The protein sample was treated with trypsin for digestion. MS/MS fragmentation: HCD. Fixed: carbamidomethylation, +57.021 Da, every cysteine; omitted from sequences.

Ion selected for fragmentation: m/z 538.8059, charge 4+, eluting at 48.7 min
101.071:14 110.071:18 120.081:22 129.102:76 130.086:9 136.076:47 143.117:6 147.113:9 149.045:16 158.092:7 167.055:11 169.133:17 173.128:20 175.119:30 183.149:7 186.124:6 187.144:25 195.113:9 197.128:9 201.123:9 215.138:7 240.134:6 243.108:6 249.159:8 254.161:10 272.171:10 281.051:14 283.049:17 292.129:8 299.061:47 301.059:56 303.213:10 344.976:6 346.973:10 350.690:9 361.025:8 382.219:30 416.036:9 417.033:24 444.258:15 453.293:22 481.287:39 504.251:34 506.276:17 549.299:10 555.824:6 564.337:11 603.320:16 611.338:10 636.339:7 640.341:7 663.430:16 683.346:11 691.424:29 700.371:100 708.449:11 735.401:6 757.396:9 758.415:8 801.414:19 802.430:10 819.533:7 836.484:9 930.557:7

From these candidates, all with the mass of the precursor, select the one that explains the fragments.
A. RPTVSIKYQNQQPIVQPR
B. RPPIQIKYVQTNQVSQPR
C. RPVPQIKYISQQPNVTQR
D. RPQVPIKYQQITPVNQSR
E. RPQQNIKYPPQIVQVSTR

D, which is RPQVPIKYQQITPVNQSR.

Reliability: near certain
Annotated peaks: 101.071 -> imm(Q); 136.076 -> imm(Y); 158.092 -> y1-NH3; 175.119 -> y1; 254.161 -> b2; 350.690 -> y6++; 382.219 -> b3; 453.293 -> a4; 481.287 -> b4; 504.251 -> y4; 555.824 -> b9++; 603.320 -> y5; 611.338 -> b10-NH3++; 663.430 -> a6; 683.346 -> y6-NH3; 691.424 -> b6; 700.371 -> y6; 758.415 -> int(PIKYQQ); 801.414 -> y7